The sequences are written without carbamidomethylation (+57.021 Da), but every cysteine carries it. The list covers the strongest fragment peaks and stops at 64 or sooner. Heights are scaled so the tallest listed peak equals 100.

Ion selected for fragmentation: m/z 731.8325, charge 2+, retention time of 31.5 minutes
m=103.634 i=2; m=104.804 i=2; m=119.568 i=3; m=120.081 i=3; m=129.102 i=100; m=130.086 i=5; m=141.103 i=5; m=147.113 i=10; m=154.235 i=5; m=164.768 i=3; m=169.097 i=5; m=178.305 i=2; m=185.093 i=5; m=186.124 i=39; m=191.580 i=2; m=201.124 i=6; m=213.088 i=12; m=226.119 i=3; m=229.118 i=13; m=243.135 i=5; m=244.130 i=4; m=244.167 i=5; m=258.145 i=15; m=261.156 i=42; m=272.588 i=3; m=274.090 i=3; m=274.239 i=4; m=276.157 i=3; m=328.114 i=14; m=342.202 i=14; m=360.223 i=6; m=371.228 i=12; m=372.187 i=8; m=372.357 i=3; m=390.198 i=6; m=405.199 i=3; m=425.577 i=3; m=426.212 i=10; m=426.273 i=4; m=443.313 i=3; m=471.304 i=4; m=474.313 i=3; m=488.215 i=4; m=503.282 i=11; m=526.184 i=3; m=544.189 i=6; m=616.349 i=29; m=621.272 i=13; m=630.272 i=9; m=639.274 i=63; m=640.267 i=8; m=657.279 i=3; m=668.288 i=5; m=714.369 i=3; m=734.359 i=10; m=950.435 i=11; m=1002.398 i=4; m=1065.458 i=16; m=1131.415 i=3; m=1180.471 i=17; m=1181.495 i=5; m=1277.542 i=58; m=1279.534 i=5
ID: GKPDDSELSEEEK [99%]
Modifications: none
Elemental formula: C59H95N15O28
Error: +2.3 ppm
Matched intensity: 60%
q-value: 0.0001
Protein match: CAAX prenyl protease (ste24a, Q7K172)
Location: 279-291
Taxon: Drosophila melanogaster
Measured neutral mass: 1461.650 Da
Annotated peaks: 129.102 [y_1-H2O] | 639.274 [y_11++] | 1277.542 [y_11] | 186.124 [b_2] | 1065.458 [y_9] | 258.145 [y_2-H2O] | 328.114 [PDD internal] | 621.272 [y_5] | 213.088 [PD internal] | 950.435 [y_8] | 147.113 [y_1] | 734.359 [y_6] | 630.272 [y_11-H2O++] | 544.189 [PDDSE internal] | 201.124 [LS internal] | 169.097 [b_2-NH3] | 243.135 [EL internal] | 130.086 [y_1-NH3] | 185.093 [PD-CO internal] | 276.157 [y_2] | 405.199 [y_3]

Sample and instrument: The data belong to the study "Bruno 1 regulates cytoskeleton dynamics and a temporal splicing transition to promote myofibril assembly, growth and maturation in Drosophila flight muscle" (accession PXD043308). The sample was sourced from Drosophila melanogaster. Recorded for this sample: material: flight muscle. Digestion: trypsin. How were the spectra acquired? On Q Exactive HF, using HCD.